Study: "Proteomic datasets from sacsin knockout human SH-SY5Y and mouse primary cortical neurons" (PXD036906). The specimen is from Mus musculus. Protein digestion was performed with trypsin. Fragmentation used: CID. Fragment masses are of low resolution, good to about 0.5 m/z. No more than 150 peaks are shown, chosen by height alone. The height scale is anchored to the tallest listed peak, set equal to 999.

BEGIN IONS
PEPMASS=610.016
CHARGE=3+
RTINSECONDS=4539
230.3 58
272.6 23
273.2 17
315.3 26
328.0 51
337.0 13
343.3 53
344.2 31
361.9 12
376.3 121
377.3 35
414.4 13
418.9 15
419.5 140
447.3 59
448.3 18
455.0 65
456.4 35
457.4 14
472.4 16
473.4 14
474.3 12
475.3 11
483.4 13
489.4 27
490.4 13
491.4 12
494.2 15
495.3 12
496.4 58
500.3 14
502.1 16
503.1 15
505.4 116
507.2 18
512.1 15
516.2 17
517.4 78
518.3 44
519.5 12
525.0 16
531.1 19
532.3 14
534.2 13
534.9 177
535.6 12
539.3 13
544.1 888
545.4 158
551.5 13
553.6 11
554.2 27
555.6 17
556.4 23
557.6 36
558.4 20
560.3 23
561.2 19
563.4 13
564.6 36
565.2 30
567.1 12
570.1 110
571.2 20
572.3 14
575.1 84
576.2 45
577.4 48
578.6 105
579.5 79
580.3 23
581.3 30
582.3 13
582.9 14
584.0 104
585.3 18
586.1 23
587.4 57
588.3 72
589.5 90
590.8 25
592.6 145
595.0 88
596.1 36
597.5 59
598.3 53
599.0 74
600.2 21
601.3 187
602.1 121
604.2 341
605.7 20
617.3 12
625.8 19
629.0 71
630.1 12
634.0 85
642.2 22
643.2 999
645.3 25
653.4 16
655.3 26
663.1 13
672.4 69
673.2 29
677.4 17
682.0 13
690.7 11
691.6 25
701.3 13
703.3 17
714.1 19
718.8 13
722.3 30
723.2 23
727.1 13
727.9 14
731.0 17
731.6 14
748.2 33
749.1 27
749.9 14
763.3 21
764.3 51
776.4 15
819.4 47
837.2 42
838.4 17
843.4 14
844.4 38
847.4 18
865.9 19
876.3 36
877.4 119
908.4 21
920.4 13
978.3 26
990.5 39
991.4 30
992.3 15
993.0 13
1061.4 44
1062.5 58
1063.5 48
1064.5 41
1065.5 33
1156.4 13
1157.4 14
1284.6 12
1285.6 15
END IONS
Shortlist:
* [+229.1629]-IEHLN[+0.9840]ATFQPAK[+229.1629]: 95%
Matched intensity: 45%
Neutral mass: 1827.026 Da
Assigned peaks: 315.3 [a1+], 343.3 [b1+], 376.3 [y1+], 377.3 [y1+ M+1], 419.5 [b5++], 447.3 [y2+], 448.3 [y2+ M+1], 505.4 [b7++], 544.1 [y3+], 570.1 [b8-H2O++], 578.6 [b8++], 581.3 [a3+], 601.3 [y9-H2O++], 604.2 [precursor-H2O+++], 634.0 [b9-H2O++], 643.2 [b9++], 672.4 [y4+], 673.2 [y4+ M+1], 722.3 [b4+], 908.4 [b6+]